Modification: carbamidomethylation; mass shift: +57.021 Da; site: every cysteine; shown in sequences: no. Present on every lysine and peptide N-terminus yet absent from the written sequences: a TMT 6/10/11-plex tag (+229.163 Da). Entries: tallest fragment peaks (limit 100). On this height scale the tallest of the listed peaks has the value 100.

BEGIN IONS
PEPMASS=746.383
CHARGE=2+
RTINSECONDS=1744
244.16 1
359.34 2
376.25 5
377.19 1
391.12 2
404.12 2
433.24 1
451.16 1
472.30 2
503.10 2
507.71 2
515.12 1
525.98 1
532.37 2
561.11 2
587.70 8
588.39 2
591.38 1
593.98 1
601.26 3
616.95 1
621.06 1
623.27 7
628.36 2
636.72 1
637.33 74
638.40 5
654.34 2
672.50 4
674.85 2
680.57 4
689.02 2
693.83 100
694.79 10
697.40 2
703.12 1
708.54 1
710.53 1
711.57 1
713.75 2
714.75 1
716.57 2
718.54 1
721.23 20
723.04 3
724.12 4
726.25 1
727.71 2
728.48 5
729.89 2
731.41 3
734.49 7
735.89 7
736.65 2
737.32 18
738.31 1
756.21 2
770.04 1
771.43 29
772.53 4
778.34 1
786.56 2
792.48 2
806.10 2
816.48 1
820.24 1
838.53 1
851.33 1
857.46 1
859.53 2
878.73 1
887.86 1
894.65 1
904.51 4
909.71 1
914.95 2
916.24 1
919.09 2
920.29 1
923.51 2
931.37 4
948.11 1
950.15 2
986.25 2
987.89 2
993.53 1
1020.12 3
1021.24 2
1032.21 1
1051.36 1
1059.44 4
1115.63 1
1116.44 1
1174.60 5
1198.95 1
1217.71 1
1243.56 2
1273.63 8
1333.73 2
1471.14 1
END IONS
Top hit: ELEAVCQDVLS [99%]
Modified residues: only the fixed ones; Molecular formula: C60[13C]4H107N14[15N]O23S; Monoisotopic mass: 1490.7490 Da; Explained intensity: 22%; Backbone bonds with an ion: 8 of 10; Species: Homo sapiens; Peptide ends: one end was not made by the enzyme; Residues the ladder does not order: L2-E3, L10-S11
What each peak is:
b1: 359.34
y5: 561.11
b3: 601.26
b4: 672.50
y6: 721.23
parent-H2O++: 737.32
b5: 771.43
b5 13C: 772.53
b6: 931.37
b7: 1059.44
b8: 1174.60
b9: 1273.63

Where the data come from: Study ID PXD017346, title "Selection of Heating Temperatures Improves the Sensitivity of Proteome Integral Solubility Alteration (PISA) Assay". The sample was obtained from Homo sapiens. Recorded for this sample: material: cell line lysate. Cleaved with trypsin. Tandem mass spectra were obtained on Orbitrap Fusion by means of CID fragmentation. MS2 resolution: low (0.5 m/z tolerance).